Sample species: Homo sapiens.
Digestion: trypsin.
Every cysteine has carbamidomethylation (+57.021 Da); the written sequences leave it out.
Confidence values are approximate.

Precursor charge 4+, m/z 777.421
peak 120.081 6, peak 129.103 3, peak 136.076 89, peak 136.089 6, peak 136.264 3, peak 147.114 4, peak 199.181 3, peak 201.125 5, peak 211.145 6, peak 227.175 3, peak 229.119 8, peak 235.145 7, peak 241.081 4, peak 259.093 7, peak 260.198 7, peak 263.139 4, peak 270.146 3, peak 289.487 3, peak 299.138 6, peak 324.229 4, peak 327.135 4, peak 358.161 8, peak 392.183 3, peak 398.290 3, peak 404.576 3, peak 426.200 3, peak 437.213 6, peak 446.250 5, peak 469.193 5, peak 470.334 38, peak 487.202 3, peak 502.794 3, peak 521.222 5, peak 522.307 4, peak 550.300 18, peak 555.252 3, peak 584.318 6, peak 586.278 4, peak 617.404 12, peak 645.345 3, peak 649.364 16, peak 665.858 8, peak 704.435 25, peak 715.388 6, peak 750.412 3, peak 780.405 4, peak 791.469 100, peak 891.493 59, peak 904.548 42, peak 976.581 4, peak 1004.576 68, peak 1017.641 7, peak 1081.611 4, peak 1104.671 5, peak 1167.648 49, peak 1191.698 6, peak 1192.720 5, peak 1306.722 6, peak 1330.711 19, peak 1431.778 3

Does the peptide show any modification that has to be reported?
No modifications to list.

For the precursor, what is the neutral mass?
Using (m/z − 1.00728) × 4, the mass is 3105.655 Da.

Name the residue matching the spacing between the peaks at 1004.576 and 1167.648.
A residue mass of 163.063, that of tyrosine (Y), matches the observed gap of 163.072.

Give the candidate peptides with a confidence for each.
  ADIHLVELLYYVEELDSSLISSFPLLK (confident)

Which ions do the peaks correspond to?
120.081	imm. F
129.103	y1-H2O
136.076	imm. Y
147.114	y1
199.181	int(LL-CO)
201.125	int(SL)
211.145	int(PL)
227.175	int(LL)
229.119	int(DI)
235.145	int(YV-CO)
241.081	int(EE-H2O)
259.093	int(EE)
260.198	y2
263.139	int(YV)
299.138	int(YY-CO)
324.229	int(PLL)
327.135	int(YY)
358.161	int(VEE)
392.183	int(YVE)
426.200	int(YYV)
437.213	b4
446.250	b8++
470.334	y4
487.202	int(EELD)
502.794	b9++
521.222	int(YVEE)
522.307	a5
550.300	b5
584.318	b10++
617.404	y5
645.345	y12-NH3++
649.364	b6
665.858	b11++
704.435	y6
715.388	b12++
791.469	y7
891.493	b8
904.548	y8
976.581	a9
1004.576	b9
1017.641	y9
1104.671	y10
1167.648	b10
1191.698	y11
1306.722	y12
1330.711	b11

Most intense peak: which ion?
Peak at m/z 791.469, assigned y7: the last 7 residues (SSFPLLK), charge 1+.